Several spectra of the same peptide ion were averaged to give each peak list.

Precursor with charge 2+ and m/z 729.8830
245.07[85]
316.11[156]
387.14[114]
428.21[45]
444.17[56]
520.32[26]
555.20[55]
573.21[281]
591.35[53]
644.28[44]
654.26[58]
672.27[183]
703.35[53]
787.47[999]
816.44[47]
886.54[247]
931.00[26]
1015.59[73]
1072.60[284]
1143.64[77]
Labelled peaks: {"y7": 787.47, "y10": 1072.60, "b6": 573.21, "y8": 886.54, "b7": 672.27, "b3": 316.11, "b4": 387.14, "b2": 245.07, "y11": 1143.64, "y9": 1015.59, "b7-H2O": 654.26, "b5": 444.17, "b6-H2O": 555.20, "y5": 591.35, "a7": 644.28, "y4": 520.32}
Ranked matches:
* DEAAGEVPVAFVVR (firm)
Modifications: none
Monoisotopic mass: 1457.7514 Da
Order not shown by the fragments: D1-E2, P8-V9, F11-R14

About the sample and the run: Species: Zea mays. Method used for fragmentation: CID.